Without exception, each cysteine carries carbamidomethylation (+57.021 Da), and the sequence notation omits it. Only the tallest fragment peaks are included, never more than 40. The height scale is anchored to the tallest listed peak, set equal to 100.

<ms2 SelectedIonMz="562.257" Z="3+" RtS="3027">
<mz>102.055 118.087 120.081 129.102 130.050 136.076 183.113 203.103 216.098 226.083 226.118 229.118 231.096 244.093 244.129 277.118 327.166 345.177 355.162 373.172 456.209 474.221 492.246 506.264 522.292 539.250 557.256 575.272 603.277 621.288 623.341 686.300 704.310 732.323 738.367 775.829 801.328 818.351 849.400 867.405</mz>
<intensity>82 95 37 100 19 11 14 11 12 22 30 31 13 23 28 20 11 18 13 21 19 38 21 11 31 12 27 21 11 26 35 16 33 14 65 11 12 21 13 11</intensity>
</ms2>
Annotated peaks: 118.09 (y1) | 102.06 (Imm-E) | 738.37 (y6) | 474.22 (b4) | 120.08 (Imm-F) | 623.34 (y5) | 704.31 (b6) | 229.12 (y2-H2O) | 522.29 (y4) | 226.12 (b2-H2O) | 244.13 (b2) | 557.26 (b5-H2O) | 244.09 (int. EN) | 226.08 (int. EN-H2O) | 373.17 (b3) | 818.35 (b7) | 575.27 (b5) | 492.25 (int. N[Deamidated]TKF) | 277.12 (int. FE) | 456.21 (b4-H2O) | 345.18 (a3) | 686.30 (b6-H2O) | 355.16 (b3-H2O) | 231.10 (int. ET) | 849.40 (y7-H2O) | 216.10 (int. EN-CO) | 801.33 (b7-NH3) | 867.41 (y7) | 203.10 (int. TT) | 506.26 (int. TKFE) | 775.83 (b13-NH3(2+))
Proposed sequence: DKETTENEN[Deamidated]TKFEV (high)
PTMs: deamidation on N9
Protein match: Secretogranin-1 (CHGB, P05060)
Organism: Homo sapiens

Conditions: Taxonomy: Homo sapiens. Fragmentation technique: HCD.